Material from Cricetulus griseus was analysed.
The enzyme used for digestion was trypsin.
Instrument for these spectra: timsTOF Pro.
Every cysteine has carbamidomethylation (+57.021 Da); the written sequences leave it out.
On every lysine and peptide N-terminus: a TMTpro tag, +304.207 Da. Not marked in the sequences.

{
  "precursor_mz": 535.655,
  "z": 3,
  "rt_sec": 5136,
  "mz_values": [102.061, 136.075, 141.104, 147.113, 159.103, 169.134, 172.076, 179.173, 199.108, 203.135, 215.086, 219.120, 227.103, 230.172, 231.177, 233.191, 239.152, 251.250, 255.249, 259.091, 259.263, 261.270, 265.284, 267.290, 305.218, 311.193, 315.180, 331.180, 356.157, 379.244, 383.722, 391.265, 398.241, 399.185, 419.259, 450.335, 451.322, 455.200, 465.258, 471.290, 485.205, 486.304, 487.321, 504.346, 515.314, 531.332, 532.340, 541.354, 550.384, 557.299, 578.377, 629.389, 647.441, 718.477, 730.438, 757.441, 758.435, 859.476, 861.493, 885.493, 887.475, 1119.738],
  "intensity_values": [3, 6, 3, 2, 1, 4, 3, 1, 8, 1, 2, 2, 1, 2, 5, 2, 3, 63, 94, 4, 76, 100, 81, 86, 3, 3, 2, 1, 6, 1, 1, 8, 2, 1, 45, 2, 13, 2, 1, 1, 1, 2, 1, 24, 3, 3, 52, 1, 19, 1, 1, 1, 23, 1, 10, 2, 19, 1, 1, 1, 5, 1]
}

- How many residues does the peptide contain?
  The peptide has 9 residues.

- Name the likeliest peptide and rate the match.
  NIPEEAPVK (99%)

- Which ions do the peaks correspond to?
  a1 at 391.265; b1 at 419.259; y1 at 451.322; a2 at 504.346; b2-17 at 515.314; b2 at 532.340; y2 at 550.384; b3 at 629.389; y3 at 647.441; y4 at 718.477; a4 at 730.438; b4 at 758.435; b5 at 887.475